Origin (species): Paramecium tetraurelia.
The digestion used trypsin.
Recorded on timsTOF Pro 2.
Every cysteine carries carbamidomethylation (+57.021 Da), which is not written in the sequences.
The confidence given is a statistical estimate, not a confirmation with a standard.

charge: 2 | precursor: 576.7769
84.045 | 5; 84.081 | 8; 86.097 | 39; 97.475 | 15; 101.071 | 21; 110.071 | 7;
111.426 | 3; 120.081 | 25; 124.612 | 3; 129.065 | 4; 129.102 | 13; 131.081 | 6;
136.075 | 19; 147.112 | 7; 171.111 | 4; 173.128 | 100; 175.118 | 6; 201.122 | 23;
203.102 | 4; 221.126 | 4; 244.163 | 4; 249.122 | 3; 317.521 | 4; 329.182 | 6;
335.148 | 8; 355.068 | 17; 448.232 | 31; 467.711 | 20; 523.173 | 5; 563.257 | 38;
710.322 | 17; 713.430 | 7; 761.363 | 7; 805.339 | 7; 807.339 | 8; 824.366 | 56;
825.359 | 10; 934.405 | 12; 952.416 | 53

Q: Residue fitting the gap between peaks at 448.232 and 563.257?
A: Here the gap is 115.025, a match for aspartate (D) with its residue mass of 115.027.

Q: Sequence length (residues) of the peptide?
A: 9 residues.

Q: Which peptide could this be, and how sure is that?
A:
1. SIQNFDICR (99%)

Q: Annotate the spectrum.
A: 84.045 (Q-NH3 immonium), 86.097 (L/I immonium), 101.071 (Q immonium), 120.081 (F immonium), 173.128 (a(2)), 175.118 (y(1)), 201.122 (b(2)), 329.182 (b(3)), 335.148 (y(2)), 448.232 (y(3)), 467.711 (y(7)-H2O^2), 563.257 (y(4)), 710.322 (y(5)), 807.339 (y(6)-NH3), 824.366 (y(6)), 934.405 (y(7)-H2O), 952.416 (y(7))

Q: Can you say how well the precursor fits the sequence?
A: Expected m/z 576.7769; deviation -0.1 ppm.

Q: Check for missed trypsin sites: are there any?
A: No site was missed.

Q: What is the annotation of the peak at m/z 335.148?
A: m/z 335.148 is due to y(2), that is, the last 2 residues (CR), charge 1+.

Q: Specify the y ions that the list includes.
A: y1, y2, y3, y4, y5, y6 and y7.